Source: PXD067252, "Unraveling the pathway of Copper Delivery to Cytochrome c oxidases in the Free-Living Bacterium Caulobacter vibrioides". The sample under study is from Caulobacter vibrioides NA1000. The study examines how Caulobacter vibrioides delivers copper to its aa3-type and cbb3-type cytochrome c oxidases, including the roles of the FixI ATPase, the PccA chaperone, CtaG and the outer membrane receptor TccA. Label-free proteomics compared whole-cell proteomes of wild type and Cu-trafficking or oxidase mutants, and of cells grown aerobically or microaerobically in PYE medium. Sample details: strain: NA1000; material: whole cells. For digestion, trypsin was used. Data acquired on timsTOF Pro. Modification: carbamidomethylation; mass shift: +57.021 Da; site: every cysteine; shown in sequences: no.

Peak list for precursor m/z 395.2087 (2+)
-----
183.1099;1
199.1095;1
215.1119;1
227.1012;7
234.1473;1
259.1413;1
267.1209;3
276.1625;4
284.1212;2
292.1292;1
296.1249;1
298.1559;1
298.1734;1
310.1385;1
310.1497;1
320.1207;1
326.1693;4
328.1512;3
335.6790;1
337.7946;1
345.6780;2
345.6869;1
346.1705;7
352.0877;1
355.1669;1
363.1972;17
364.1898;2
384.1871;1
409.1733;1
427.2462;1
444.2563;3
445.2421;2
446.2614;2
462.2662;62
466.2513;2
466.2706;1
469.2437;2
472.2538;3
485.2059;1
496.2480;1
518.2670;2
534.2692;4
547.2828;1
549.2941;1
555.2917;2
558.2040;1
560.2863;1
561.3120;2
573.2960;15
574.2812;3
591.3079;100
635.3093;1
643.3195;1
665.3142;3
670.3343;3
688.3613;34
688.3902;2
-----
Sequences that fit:
  TPEVSTR	0.99
Chemical formula: C32H56N10O13; Calculated monoisotopic mass: 788.4028 Da; Explained intensity: 81%; Bonds covered: 5 of 6; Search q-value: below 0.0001; Protein's organism: Caulobacter vibrioides; Measured neutral mass: 788.403 Da; Order not shown by the fragments: T6-R7
Identified fragments:
- 591.3079: y5
- 462.2662: y4
- 688.3613: y6
- 363.1972: y3
- 573.2960: y5-H2O
- 346.1705: y3-NH3
- 227.1012: internal-PE
- 326.1693: internal-PEV
- 276.1625: y2
- 328.1512: b3
- 574.2812: y5-NH3
- 444.2563: y4-H2O
- 445.2421: y4-NH3
- 310.1385: b3-H2O
- 199.1095: b2
- 259.1413: y2-NH3
- 335.6790: y6-H2O^2